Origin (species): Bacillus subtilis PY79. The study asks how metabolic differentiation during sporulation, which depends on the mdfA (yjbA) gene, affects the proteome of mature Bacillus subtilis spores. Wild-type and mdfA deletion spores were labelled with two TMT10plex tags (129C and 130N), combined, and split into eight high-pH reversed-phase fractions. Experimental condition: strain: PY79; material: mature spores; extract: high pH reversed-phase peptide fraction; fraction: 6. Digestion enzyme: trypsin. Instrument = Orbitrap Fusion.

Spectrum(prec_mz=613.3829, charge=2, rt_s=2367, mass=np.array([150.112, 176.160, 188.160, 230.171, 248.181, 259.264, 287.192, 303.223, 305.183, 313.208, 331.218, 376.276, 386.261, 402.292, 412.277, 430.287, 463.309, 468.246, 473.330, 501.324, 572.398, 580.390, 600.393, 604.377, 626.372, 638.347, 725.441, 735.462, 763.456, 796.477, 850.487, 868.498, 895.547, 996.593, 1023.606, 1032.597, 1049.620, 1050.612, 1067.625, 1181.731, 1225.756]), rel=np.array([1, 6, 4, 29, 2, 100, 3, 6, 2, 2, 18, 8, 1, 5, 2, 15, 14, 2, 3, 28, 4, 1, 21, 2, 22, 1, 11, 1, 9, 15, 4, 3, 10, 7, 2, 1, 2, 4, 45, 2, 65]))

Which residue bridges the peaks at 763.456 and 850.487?
Taking the difference yields 87.031, in agreement with serine (S), residue mass 87.032.

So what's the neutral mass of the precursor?
1224.751 Da, from (m/z − 1.00728) × 2.

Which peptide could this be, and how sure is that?
  [TMT6plex]-TVAVYSK[TMT6plex] - very strong

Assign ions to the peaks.
230.171 is intact tag; 303.223 is a1; 331.218 is b1; 376.276 is y1; 402.292 is a2; 412.277 is b2-H2O; 430.287 is b2; 463.309 is y2; 473.330 is a3; 501.324 is b3; 572.398 is a4; 600.393 is b4; 604.377 is precursor-H2O 2+; 626.372 is y3; 725.441 is y4; 735.462 is a5; 763.456 is b5; 796.477 is y5; 850.487 is b6; 895.547 is y6; 1225.756 is precursor

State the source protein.
Pyruvate carboxylase (pyc, Q9KWU4), residues 32 to 38.

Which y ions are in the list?
y1, y2, y3, y4, y5 and y6.